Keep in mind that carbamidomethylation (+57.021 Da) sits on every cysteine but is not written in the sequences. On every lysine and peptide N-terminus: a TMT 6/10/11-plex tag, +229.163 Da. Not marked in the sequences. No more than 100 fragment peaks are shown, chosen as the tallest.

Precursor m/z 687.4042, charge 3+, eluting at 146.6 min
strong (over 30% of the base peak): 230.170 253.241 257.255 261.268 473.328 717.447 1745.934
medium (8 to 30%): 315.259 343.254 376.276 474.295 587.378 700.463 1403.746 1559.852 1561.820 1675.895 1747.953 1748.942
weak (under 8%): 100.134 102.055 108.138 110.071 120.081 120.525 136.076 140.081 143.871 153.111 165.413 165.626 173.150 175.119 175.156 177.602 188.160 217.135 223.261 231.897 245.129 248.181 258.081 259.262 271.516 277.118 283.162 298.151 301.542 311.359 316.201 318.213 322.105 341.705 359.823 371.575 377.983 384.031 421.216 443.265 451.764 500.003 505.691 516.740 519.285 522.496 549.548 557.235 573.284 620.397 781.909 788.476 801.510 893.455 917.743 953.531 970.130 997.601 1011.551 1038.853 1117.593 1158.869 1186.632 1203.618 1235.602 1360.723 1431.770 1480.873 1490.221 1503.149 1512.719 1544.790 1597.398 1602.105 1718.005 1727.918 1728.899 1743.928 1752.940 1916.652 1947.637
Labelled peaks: 376.276 (y1); 473.328 (y2); 620.397 (y3); 717.447 (y4); 343.254 (b1); 474.295 (b2); 587.378 (b3); 700.463 (b4); 801.510 (b5); 997.601 (b7-17); 315.259 (a1); 102.055 (imm E); 120.081 (imm F); 230.170 (whole tag)
Putative peptide: LMLITGREEAPFPK, probability 99%
PTMs: only the fixed ones
Theoretical neutral mass: 2059.1906 Da
Backbone bonds with an ion: 9 of 13

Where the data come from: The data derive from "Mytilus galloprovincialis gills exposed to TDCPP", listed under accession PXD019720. Sample organism: Mytilus galloprovincialis. Recorded for this sample: run type: fraction series; material: gills; mixed conditions: control, solvent control (acetone) and TDCPP 10 µg/L at 7 and 28 days; extract: high pH reversed-phase peptide fraction; fraction: fraction 7. Protease for the digest: trypsin. The instrument used was LTQ Orbitrap Elite.